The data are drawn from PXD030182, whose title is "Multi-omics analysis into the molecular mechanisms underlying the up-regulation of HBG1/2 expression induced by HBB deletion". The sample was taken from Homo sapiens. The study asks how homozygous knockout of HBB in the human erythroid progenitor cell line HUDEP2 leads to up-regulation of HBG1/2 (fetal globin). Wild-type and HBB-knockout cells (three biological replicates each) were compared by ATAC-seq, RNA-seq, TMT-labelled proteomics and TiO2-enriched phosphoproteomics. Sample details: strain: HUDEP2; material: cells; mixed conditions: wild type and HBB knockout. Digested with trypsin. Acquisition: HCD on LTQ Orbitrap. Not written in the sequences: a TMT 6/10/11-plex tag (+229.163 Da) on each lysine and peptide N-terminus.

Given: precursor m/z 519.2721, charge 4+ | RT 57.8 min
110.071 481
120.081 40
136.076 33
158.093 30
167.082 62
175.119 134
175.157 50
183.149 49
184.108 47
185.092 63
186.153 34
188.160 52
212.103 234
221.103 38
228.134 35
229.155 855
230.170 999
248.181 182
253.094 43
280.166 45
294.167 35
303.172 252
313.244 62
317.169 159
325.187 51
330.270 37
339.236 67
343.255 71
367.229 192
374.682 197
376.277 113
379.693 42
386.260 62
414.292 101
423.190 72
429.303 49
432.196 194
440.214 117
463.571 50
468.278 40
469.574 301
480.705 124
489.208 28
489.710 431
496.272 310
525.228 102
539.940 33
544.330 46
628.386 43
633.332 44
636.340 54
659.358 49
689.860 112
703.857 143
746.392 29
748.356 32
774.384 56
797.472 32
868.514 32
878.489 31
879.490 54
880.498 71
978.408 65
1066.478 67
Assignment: HEHDDDAKPNLDPI
Match confidence: 99%
Elemental formula: C84[13C]8H142N22[15N]2O30
Matched intensity: 71%
From protein: Phospholipase DDHD1 (DDHD1, Q8NEL9)
Residues: 887-900
Observed mass: 2073.059 Da
Peaks accounted for: 110.071 [Imm-H], 184.108 [int(PN-CO)], 212.103 [int(PN)], 228.134 [int(NL)], 229.155 [y(2)], 230.170 [cleaved tag], 253.094 [int(HD)], 317.169 [b(3)(2+)], 325.187 [int(PNL)], 339.236 [a(1)], 367.229 [b(1)], 374.682 [b(4)(2+)], 423.190 [b(5)-H2O(2+)], 429.303 [int(AK)], 432.196 [b(5)(2+)], 440.214 [int(PNLD)], 468.278 [a(2)], 469.574 [b(8)(3+)], 480.705 [b(6)-H2O(2+)], 489.710 [b(6)(2+)], 496.272 [b(2)], 525.228 [b(7)(2+)], 539.940 [b(10)(3+)], 544.330 [int(DAK)], 633.332 [b(3)], 659.358 [int(DDAK)], 703.857 [b(8)(2+)], 748.356 [b(4)], 978.408 [b(6)]